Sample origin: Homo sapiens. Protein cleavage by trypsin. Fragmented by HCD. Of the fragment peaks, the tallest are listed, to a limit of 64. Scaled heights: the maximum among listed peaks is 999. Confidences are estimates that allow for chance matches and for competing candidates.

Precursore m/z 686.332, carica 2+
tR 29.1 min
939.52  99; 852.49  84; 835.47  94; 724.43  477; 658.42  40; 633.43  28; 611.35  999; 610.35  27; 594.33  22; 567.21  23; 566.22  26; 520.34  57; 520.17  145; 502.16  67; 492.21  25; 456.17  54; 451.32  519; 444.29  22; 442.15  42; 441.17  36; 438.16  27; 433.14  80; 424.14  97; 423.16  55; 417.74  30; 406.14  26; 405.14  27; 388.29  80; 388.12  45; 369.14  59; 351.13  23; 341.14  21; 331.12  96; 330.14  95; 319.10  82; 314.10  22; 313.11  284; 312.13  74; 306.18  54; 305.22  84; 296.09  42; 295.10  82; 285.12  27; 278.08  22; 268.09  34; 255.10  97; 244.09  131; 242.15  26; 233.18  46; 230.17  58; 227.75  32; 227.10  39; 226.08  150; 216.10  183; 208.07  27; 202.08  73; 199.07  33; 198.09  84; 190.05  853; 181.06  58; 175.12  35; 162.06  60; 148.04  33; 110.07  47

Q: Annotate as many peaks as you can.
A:
451.32	y1
611.35	y2
724.43	y3
852.49	y4
939.52	y5
190.05	b1
319.10	b2
433.14	b3
520.17	b4
594.33	y2-NH3
835.47	y4-NH3
255.10	b2-CH4SO
369.14	b3-CH4SO
456.17	b4-CH4SO
502.16	b4-H2O
162.06	a1
405.14	a3
198.09	int(SQ-H2O)
202.08	int(NS)
216.10	int(SQ)
226.08	int(EN-H2O)
242.15	int(QL)
244.09	int(EN)
312.13	int(NSQ-H2O)
313.11	int(ENS-H2O)
330.14	int(NSQ)
331.12	int(ENS)
305.22	tag ion

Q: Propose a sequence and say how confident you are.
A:
- [Acetyl]-M[Oxidation]ENSQLC[Carbamidomethyl]K[TMTpro]: almost certain

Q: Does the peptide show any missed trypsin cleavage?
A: No site was missed.

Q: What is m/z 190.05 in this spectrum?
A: mz=190.05; ion=b1; description=the first residue (M), charge 1+

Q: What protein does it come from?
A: Heterogeneous nuclear ribonucleoprotein A0 (HNRNPA0, Q13151), residues 1 to 8.